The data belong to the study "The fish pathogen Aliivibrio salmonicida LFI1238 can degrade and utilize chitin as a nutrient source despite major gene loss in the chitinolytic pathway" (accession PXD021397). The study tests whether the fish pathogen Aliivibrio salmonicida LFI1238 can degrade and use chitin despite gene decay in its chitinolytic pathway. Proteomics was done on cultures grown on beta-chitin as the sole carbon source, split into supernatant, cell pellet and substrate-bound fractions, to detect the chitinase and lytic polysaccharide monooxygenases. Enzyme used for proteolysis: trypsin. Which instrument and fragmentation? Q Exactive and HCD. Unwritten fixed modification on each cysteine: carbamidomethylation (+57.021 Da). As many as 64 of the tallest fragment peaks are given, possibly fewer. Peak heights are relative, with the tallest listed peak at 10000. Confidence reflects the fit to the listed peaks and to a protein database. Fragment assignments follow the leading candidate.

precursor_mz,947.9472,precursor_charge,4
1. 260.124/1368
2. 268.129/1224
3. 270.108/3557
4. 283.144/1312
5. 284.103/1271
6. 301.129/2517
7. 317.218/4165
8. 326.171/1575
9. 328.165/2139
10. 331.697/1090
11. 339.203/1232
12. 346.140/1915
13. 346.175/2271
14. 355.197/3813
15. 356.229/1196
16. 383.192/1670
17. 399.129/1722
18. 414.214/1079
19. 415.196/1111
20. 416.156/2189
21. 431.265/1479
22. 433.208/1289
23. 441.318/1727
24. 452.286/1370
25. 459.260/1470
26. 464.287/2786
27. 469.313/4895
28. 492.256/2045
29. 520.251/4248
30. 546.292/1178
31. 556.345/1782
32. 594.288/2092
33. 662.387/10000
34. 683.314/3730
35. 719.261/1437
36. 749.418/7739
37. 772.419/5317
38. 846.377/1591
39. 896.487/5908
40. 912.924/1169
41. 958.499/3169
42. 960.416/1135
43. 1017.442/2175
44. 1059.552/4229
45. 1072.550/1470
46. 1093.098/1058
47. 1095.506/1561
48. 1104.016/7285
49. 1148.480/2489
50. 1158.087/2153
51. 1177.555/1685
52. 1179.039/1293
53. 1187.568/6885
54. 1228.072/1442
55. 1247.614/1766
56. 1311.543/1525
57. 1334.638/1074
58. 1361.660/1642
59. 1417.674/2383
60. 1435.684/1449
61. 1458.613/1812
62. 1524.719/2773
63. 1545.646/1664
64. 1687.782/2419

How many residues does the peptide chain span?
Its length is 32 residues.

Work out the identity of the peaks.
internal PGD 270.108; internal WN 301.129; y_3 317.218; internal TFP-H2O 328.165; y_6++ 331.697; b_3-NH3 339.203; internal TFP 346.175; b_3 356.229; internal PGDI 383.192; internal IHY 414.214; internal WND 416.156; internal FSPT 433.208; a_4 441.318; b_4-NH3 452.286; internal PTFI 459.260; y_4 464.287; b_4 469.313; internal PGDIH 520.251; b_5 556.345; b_10++ 594.288; y_6 662.387; internal PGDIHY 683.314; y_7 749.418; b_7 772.419; y_8 896.487; y_15++ 912.924; b_8 958.499; y_9 1059.552; b_9 1072.550; y_19-NH3++ 1095.506; y_19++ 1104.016; y_20++ 1177.555; b_10 1187.568; y_21++ 1228.072; y_11 1247.614; b_11 1334.638; y_12 1361.660; b_12-H2O 1417.674; b_12 1435.684; y_13 1524.719; y_14 1687.782

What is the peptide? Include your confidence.
KLNISSEWNDFTFPGDIHYYNGMYFSPTFIGK
Match confidence: confident

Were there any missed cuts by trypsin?
1 left uncut: after K1.

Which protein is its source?
Exported protein, putative phage protein (VSAL_I1922, B6EGM7), residues 479 to 510.

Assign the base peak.
m/z 662.387 is assigned as y_6, that is, the last 6 residues (PTFIGK), charge 1+.

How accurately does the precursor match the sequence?
Calc. m/z 947.9487, error -1.6 ppm.